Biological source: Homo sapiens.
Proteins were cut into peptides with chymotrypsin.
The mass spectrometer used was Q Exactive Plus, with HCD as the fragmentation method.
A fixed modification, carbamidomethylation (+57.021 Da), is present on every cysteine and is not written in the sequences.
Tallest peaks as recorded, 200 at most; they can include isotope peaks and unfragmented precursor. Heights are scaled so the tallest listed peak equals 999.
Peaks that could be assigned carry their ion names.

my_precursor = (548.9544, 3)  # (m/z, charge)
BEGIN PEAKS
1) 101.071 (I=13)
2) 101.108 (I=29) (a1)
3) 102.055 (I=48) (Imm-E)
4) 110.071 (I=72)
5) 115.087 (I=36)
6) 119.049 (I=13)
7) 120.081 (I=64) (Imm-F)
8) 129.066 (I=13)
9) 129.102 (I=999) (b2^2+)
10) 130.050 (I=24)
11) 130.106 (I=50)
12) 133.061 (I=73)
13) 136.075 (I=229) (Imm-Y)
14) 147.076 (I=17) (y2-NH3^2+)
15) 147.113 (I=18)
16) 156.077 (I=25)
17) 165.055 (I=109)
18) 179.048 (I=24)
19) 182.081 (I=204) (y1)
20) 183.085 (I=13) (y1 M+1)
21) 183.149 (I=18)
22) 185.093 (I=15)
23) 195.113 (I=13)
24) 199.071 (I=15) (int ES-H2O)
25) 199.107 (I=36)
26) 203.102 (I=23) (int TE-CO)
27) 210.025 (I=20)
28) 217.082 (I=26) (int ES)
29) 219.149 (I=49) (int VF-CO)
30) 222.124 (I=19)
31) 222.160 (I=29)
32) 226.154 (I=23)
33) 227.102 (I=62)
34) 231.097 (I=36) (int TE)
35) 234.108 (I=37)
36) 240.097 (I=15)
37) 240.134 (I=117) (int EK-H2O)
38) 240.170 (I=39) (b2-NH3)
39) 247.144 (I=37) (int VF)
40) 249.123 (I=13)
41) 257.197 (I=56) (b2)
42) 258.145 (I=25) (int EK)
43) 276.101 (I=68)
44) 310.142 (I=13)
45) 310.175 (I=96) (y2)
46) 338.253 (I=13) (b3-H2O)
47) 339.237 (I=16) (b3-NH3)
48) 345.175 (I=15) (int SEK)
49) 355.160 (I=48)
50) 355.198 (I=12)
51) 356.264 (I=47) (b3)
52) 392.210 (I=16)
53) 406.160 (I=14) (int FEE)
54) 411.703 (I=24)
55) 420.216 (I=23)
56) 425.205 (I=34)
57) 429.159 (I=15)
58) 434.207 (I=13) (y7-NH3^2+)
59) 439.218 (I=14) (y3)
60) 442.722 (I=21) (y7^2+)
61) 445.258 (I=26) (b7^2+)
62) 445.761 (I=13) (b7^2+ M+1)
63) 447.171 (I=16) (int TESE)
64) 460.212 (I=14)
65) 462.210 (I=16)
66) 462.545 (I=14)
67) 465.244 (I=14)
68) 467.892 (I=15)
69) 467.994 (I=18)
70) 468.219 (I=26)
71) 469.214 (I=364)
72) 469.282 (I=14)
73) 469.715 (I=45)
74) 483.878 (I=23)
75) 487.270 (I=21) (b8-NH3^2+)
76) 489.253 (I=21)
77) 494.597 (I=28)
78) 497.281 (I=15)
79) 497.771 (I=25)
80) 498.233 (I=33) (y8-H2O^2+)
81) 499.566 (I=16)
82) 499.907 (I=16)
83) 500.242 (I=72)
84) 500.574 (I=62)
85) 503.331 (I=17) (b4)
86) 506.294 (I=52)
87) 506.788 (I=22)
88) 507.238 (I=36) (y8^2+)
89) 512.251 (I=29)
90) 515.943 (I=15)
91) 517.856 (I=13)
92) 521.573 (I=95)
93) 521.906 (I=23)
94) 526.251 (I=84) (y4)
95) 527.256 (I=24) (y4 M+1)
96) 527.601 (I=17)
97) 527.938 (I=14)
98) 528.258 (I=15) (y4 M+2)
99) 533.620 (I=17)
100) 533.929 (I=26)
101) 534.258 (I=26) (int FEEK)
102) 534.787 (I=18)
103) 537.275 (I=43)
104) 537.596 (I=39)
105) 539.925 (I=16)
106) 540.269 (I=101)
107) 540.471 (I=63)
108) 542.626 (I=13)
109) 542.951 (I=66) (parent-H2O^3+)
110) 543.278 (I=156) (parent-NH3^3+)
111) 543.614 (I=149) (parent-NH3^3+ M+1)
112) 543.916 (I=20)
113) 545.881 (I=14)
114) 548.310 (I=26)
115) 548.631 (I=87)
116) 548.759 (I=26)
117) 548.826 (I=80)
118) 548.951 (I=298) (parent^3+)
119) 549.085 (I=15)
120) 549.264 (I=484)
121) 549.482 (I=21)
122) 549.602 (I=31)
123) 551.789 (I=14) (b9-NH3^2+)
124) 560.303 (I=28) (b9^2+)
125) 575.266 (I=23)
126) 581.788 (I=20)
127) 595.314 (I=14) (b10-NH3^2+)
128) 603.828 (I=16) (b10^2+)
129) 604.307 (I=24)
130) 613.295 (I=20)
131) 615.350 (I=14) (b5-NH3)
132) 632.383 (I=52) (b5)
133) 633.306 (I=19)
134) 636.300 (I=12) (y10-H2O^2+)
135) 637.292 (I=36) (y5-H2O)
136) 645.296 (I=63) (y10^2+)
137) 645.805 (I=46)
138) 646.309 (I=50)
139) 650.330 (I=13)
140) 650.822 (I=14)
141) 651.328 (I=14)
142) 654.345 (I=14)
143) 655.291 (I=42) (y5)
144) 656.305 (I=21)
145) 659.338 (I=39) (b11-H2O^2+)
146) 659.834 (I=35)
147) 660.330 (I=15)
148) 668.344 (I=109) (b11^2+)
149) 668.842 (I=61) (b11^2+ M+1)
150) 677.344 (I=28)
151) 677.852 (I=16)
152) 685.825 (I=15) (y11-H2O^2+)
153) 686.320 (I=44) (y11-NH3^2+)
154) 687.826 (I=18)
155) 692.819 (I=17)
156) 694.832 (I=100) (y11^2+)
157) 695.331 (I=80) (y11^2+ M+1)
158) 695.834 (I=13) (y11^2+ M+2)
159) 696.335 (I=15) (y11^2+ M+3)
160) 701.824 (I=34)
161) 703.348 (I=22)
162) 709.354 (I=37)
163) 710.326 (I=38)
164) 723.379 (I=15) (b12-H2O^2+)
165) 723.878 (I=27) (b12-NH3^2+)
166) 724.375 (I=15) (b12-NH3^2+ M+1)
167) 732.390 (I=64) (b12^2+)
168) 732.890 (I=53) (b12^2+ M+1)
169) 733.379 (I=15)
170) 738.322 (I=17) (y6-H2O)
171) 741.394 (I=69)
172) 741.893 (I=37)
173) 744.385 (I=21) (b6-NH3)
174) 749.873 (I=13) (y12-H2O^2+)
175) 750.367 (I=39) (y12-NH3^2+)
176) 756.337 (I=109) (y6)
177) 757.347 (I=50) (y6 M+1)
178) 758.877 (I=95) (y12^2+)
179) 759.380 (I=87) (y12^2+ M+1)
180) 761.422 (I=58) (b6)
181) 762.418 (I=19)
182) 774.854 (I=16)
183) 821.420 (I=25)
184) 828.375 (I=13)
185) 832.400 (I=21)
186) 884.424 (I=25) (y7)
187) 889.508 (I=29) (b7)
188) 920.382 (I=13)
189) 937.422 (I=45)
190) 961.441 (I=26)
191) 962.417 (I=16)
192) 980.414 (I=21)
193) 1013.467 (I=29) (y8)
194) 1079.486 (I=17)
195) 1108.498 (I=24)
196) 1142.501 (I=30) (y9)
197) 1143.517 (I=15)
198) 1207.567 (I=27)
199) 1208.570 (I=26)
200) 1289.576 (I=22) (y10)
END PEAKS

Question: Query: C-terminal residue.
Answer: Tyrosine, written Y.

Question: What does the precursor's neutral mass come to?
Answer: 1643.841 Da, calculated as (m/z − 1.00728) × 3.

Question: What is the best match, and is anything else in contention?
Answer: KKVFEEKTESEKY
Estimated confidence: 99%
Could also be: none close